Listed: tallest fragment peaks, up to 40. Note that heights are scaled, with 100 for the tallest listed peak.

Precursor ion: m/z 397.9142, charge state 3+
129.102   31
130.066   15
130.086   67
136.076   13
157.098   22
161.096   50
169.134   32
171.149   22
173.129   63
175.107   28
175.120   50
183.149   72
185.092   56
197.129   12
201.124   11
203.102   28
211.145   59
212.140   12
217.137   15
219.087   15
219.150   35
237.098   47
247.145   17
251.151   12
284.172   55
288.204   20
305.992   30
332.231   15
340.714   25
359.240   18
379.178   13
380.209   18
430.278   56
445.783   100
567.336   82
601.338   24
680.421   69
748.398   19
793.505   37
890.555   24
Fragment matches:
y1 +R: 175.120
y2 +I: 288.204
y3 +A: 359.240
y4 +A: 430.278
y5 +H: 567.336
y5 2+: 284.172
y6 +L: 680.421
y6 2+: 340.714
y7 +L: 793.505
y8 +P: 890.555
y8 2+: 445.783
b2 +TT: 203.102
b2-H2O: 185.092
a2: 175.107
int(VP-CO): 169.134
int(TV-CO): 173.129
int(PL-CO): 183.149
int(VP): 197.129
int(TV): 201.124
int(PL): 211.145
int(LH): 251.151
Top hit: TTVPLLHAAIR - almost certain
Modifications: none
Calculated monoisotopic mass: 1190.7135 Da
Mass error: +6.1 ppm
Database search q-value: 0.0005
Organism: Homo sapiens
Measured neutral mass: 1190.721 Da
Order taken from the database: none

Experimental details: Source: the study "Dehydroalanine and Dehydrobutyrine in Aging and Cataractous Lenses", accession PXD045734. The sample was sourced from Homo sapiens. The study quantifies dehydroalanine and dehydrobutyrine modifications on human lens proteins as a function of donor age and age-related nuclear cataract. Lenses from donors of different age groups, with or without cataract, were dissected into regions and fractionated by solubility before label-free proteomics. Digestion protease: trypsin. Spectra were recorded on Q Exactive using HCD fragmentation.